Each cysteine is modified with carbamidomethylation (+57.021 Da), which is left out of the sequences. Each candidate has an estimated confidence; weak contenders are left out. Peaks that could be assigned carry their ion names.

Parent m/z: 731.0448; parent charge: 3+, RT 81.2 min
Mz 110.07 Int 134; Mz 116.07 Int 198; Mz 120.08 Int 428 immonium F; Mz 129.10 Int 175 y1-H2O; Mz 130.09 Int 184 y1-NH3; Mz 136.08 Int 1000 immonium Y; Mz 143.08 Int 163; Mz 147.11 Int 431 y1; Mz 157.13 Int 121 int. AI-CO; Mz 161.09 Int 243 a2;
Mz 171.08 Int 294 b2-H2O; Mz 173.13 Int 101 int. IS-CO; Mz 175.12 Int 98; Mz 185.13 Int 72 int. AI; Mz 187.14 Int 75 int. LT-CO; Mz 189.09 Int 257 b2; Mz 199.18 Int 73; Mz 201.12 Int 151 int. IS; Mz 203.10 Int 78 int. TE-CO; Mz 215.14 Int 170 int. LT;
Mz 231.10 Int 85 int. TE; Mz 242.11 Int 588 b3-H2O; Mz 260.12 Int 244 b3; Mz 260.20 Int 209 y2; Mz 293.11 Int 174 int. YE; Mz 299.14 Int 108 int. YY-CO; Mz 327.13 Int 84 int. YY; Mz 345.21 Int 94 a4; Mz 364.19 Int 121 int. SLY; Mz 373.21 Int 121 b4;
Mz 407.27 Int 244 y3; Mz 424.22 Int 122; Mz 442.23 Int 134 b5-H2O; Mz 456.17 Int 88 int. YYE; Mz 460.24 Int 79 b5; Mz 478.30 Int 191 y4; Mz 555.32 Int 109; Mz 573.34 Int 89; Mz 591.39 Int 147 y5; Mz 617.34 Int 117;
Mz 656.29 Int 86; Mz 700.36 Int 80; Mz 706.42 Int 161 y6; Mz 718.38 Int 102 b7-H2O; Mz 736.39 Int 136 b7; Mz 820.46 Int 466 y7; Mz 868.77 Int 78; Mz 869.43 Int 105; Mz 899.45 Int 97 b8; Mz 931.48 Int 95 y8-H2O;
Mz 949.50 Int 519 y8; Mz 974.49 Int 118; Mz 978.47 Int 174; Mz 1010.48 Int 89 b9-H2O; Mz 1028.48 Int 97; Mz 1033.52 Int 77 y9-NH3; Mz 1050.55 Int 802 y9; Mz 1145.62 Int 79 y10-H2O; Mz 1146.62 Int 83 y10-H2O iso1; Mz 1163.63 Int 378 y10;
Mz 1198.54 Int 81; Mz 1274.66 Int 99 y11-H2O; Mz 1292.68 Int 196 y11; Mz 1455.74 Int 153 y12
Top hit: STAISLYYELTENDLAFIK
Reliability: confident
Chemical formula: C101H155N21O33
Explained intensity: 84%
Backbone bonds with an ion: 16 of 18
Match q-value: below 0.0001
Order taken from the database: S1-T2, L6-Y7

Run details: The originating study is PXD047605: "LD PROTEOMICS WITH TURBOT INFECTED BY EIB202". Origin (species): Scophthalmus maximus. Sample details: material: liver lipid droplets; time: 48 hours post-injection; treatment: PBS injection (control). Cleaved with trypsin. Acquisition details: instrument Q Exactive HF, fragmentation HCD.